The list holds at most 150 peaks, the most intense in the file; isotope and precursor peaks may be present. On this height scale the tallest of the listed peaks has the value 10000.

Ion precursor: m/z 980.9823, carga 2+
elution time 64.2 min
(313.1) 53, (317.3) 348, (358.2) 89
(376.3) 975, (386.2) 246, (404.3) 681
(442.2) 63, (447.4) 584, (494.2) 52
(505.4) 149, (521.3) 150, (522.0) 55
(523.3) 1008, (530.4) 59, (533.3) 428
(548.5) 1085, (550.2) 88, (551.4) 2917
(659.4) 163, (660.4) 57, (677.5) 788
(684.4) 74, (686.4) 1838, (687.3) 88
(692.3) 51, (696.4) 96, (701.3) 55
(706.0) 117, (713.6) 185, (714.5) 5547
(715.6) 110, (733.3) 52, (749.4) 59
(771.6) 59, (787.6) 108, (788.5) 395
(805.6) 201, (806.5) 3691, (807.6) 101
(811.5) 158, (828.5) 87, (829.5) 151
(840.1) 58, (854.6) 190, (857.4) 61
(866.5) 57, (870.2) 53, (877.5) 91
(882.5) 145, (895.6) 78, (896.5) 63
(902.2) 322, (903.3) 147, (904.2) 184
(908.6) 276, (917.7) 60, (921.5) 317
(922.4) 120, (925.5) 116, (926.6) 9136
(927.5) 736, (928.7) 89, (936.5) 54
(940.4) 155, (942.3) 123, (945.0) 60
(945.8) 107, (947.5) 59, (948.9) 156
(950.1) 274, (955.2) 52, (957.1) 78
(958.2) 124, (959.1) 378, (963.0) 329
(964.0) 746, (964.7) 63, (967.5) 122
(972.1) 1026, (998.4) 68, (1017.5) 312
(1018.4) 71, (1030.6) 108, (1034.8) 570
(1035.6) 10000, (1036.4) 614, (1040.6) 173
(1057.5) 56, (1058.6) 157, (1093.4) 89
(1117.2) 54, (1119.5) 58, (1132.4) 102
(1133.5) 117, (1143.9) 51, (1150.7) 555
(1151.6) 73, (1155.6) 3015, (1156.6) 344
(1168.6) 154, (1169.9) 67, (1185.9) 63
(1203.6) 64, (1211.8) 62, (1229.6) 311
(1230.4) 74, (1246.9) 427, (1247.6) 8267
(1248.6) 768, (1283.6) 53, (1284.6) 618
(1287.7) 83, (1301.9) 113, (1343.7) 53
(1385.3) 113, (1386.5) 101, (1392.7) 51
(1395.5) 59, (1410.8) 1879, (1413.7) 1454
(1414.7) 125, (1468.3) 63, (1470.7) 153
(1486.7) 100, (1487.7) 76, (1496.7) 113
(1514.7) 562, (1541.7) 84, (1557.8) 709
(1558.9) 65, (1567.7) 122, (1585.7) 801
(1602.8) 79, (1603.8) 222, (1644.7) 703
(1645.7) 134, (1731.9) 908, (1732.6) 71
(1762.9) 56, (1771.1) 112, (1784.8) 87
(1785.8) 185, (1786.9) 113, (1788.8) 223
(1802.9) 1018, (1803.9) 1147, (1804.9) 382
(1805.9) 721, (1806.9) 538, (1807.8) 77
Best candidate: (tmt)-SSFYPDGGDQ(deam)ETAK(tmt)
P(correct): 99%
PTMs: a TMT 6/10/11-plex tag on the N-terminus, deamidation on Q10 and a TMT 6/10/11-plex tag on K14 | Calculated mass: 1959.9467 Da | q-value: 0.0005 | Organism: Homo sapiens | Observed mass: 1959.950 Da | Order taken from the database: none
Fragment ions: b1 317.3, y1 or a2 376.3, b2-H2O 386.2, b2 404.3, y2 447.4, a3 523.3, b3-H2O 533.3, y3 548.5, b3 551.4, y4 677.5, a4 686.4, b4 714.5, b4 isotope 715.6, y5-H2O 788.5, y5 806.5, y5 isotope 807.6, b6-H2O 908.6, y6 921.5, y6 isotope 922.4, b6 926.6, b6 isotope 927.5, p-H2O++ 972.1, y8-H2O 1017.5, y8-H2O isotope 1018.4, y8 1035.6, y8 isotope 1036.4, y9 1150.7, y9 isotope 1151.6, b9 1155.6, b9 isotope 1156.6, y10-H2O 1229.6, y10-H2O isotope 1230.4, y10 1247.6, y10 isotope 1248.6, b10 1284.6, y11 1410.8, b11 1413.7, b11 isotope 1414.7, b12 1514.7, b13 1585.7, y13 1644.7, y13 isotope 1645.7

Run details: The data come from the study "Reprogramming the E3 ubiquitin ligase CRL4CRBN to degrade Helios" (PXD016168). The biological material was derived from Homo sapiens. Recorded for this sample: run type: fraction series; strain: Jurkat; material: cells; health: T-cell acute lymphoblastic leukemia cell line; time: 4 hours; tmt channels: vehicle (DMSO) x3, ALV1 1 µM, ALV2 1 µM; fraction: 13. The peptides result from digestion with trypsin. The mass spectrometer used was Orbitrap Fusion Lumos, with CID as the fragmentation method. Fragment tolerance: 0.5 m/z.